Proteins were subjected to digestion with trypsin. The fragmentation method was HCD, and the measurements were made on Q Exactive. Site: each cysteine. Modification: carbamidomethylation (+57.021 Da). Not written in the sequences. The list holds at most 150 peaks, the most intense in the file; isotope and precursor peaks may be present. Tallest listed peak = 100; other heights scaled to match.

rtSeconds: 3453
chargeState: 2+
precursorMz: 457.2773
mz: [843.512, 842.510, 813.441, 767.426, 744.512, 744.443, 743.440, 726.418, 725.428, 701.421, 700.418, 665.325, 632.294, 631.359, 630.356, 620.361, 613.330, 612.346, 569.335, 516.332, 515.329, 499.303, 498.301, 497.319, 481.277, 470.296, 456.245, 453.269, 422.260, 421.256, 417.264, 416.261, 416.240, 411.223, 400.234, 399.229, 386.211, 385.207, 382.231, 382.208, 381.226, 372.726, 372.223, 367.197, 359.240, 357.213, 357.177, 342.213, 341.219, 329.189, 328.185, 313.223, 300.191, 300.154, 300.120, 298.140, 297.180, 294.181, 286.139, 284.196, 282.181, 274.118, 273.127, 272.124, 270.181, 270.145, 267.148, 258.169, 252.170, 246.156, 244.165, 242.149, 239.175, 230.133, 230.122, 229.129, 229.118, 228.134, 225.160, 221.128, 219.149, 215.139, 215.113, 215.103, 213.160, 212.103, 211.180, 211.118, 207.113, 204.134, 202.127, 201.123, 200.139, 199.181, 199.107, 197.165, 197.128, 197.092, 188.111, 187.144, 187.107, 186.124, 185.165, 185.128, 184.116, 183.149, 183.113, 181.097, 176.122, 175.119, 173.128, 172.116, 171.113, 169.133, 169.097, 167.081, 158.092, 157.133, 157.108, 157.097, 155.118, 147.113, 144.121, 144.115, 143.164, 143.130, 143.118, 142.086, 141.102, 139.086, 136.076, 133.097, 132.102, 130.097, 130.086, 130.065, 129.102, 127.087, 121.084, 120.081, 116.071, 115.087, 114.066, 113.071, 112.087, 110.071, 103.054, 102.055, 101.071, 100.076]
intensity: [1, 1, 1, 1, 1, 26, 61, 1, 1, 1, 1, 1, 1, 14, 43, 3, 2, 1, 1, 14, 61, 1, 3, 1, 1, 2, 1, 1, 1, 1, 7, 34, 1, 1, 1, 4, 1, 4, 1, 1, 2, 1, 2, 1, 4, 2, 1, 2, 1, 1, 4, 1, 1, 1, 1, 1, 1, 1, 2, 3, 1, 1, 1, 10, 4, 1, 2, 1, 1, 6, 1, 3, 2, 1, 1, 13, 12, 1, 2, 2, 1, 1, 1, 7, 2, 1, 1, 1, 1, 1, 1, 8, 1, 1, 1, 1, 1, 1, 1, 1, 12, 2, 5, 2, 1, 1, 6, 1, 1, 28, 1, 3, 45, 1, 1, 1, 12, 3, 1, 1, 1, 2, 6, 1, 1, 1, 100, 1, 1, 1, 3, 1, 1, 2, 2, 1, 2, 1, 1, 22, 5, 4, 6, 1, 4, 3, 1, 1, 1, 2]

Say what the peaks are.
y1 +R 175.119
y2 +A 246.156
y3 +L 359.240
y4 +G 416.261
y5 +V 515.329
y5^2+ 258.169
y6 +D 630.356
y7 +L 743.440
y7^2+ 372.223
y8 +V 842.510
b2 +AV 171.113
b3 +L 284.196
y1-H2O 157.108
y1-NH3 158.092
y2-NH3 229.129
y3-NH3 342.213
y6-H2O 612.346
y6-NH3 613.330
y7-H2O 725.428
y7-NH3 726.418
a2 143.118
VG-CO internal 129.102
VG internal 157.097
LA-CO internal 157.133
LA internal 185.128
VL-CO internal 185.165
DV-CO internal 187.107
LD-CO internal 201.123
VL internal 213.160
DV internal 215.103
LD internal 229.118
GLA internal 242.149
VGL internal 270.181
DVG internal 272.124
VLD internal 328.185
VGLA internal 341.219
LDVG internal 385.207
Imm-R-NH3 112.087
b2 isotope 172.116
y1 isotope 176.122
DV-CO internal isotope 188.111
LD-CO internal isotope 202.127
LD internal isotope 230.122
y2-NH3 isotope 230.133
DVG internal isotope 273.127
VLD internal isotope 329.189
y7^2+ isotope 372.726
LDVG internal isotope 386.211
y4 isotope 417.264
y5 isotope 516.332
y6 isotope 631.359
y7 isotope 744.443
y8 isotope 843.512

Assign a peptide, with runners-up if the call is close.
{"AVLDVGLAR": "high, 99%"}

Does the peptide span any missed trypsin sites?
There are none.

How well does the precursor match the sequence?
theoretical_mz=457.2769; error=+0.9 ppm.